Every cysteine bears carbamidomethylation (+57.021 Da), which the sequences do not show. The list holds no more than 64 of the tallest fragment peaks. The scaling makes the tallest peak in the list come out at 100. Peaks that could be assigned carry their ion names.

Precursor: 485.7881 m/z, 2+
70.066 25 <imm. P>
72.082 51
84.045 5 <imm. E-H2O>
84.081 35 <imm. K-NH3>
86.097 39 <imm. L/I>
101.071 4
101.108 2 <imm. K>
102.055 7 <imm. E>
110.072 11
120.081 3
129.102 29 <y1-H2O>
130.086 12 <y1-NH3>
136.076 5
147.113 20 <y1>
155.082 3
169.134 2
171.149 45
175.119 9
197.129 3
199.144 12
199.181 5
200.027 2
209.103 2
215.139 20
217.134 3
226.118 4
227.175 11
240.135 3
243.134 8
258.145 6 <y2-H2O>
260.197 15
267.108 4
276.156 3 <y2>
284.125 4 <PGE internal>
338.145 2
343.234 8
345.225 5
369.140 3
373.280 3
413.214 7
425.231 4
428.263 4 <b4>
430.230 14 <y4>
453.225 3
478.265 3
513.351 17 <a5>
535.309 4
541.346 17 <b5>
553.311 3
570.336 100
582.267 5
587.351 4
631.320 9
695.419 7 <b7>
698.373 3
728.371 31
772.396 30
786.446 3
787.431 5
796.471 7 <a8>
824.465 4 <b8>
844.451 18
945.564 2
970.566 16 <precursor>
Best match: RITGIPGEK
Assignment confidence: 98%
Calculated mass: 969.5607 Da
Mass error: +0.9 ppm
Bonds covered: 4 of 8
Protein match: Signal peptidase I (lepB, A0A0B7GS14)
Measured neutral mass: 969.562 Da
Probable co-eluting peptide: KGAELEGLR, 2+, precursor 486.78. Ions: 175.119 y1, 345.225 y3, 587.351 y5, 787.431 y7, 844.451 y8

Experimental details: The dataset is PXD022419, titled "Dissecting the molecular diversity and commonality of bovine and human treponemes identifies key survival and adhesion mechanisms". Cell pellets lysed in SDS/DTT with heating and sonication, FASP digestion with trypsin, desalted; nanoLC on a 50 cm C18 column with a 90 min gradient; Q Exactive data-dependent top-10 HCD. The sample: organism: Treponema phagedenis; material: cell pellet. Proteins were digested with trypsin. Instrument: Q Exactive.